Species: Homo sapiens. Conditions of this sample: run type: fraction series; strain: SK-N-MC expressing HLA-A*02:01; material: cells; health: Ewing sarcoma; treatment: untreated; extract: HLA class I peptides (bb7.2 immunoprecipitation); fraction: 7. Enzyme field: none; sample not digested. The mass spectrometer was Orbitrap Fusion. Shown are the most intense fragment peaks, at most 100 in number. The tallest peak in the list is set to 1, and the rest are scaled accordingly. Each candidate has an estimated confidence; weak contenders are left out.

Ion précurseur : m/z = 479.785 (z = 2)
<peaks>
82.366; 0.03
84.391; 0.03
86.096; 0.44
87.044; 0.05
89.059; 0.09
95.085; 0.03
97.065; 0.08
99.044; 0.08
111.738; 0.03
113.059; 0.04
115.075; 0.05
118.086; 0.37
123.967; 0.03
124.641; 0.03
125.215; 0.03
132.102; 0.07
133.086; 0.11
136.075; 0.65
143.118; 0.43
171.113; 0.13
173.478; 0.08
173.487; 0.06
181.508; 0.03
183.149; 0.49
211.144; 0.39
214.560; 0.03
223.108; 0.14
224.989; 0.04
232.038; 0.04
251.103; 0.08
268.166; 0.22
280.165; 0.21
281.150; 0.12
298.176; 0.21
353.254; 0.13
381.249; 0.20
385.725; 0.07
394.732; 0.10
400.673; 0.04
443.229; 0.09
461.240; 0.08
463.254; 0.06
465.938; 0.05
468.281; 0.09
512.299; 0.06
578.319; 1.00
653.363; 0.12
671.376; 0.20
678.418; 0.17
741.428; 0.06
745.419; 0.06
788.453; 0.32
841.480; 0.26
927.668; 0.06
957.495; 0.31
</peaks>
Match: GLPIPLSYV
Match confidence: very strong
Modifications: none; Bond coverage: 5 of 8; Observed mass: 957.555 Da; Stretches of unproven order: G1-L2, P5-S7
Fragment assignments: 118.09 [y1], 281.15 [y2], 578.32 [y5], 788.45 [y7], 171.11 [b2], 268.17 [b3], 381.25 [b4], 678.42 [b7], 841.48 [b8], 463.25 [y4-H2O], 143.12 [a2], 353.25 [a4], 183.15 [internal-LP-CO], 211.14 [internal-LP], 223.11 [internal-SY-CO], 251.10 [internal-SY], 280.17 [internal-PLS-H2O], 298.18 [internal-PLS], 461.24 [internal-PLSY], 671.38 [internal-PIPLSY], 86.10 [Imm-L/I], 136.08 [Imm-Y]